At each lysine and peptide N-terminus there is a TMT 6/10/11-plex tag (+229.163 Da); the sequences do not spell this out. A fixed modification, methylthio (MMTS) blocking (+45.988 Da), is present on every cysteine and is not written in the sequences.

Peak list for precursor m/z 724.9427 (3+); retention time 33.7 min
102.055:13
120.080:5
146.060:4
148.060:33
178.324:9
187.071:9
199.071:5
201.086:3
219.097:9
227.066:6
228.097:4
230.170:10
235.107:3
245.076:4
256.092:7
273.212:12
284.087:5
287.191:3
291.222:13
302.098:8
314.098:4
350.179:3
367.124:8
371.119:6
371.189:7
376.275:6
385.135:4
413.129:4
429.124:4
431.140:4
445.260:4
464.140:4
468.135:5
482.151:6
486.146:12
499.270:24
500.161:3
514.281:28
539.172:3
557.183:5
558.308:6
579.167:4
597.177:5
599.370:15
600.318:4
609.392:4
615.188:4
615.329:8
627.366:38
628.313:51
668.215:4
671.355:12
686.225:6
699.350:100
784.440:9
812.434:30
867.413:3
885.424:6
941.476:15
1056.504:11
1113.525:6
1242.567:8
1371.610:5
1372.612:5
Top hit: GPDEAIEDGEEGS[Phospho]EDDAE
Match probability: 0.99
Modified residues: phosphorylation on S13 | Elemental formula: C80[13C]4H127N19[15N]O45P | Matched intensity: 58% | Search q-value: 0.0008 | Measured neutral mass: 2171.806 Da | Peptide ends: one end was not made by the enzyme | Order not fixed by the main ion series: P2-D3, G12-D16
Peak assignments:
102.055:13 [imm. E]
120.080:5 [n/a]
146.060:4 [n/a]
148.060:33 [y1]
178.324:9 [n/a]
187.071:9 [internal-GE]
199.071:5 [n/a]
201.086:3 [y2-18]
219.097:9 [y2]
227.066:6 [internal-DE-18]
228.097:4 [n/a]
230.170:10 [tag ion]
235.107:3 [n/a]
245.076:4 [internal-DE]
256.092:7 [n/a]
273.212:12 [n/a]
284.087:5 [internal-EDG-18]
287.191:3 [b1]
291.222:13 [n/a]
302.098:8 [internal-EDG]
314.098:4 [n/a]
350.179:3 [n/a]
367.124:8 [n/a]
371.119:6 [n/a]
371.189:7 [n/a]
376.275:6 [n/a]
385.135:4 [n/a]
413.129:4 [n/a]
429.124:4 [n/a]
431.140:4 [y4-18]
445.260:4 [n/a]
464.140:4 [n/a]
468.135:5 [n/a]
482.151:6 [n/a]
486.146:12 [n/a]
499.270:24 [b3]
500.161:3 [n/a]
514.281:28 [n/a]
539.172:3 [n/a]
557.183:5 [n/a]
558.308:6 [n/a]
579.167:4 [n/a]
597.177:5 [n/a]
599.370:15 [n/a]
600.318:4 [a4]
609.392:4 [n/a]
615.188:4 [n/a]
615.329:8 [n/a]
627.366:38 [n/a]
628.313:51 [b4]
668.215:4 [n/a]
671.355:12 [a5]
686.225:6 [n/a]
699.350:100 [b5]
784.440:9 [a6]
812.434:30 [b6]
867.413:3 [n/a]
885.424:6 [n/a]
941.476:15 [b7]
1056.504:11 [b8]
1113.525:6 [b9]
1242.567:8 [b10]
1371.610:5 [b11]
1372.612:5 [b11 isotope]

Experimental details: The sample analysed here came from Mus musculus. Sample details: strain: C57BL/6J; material: quadriceps muscle; extract: TiO2 phosphopeptide enrichment (acetyl-lysine flow-through); sex: female; mixed groups: young, aged, aged + Corylin, pooled reference. Peptides were generated by digestion with trypsin. Data acquired on Orbitrap Fusion Lumos.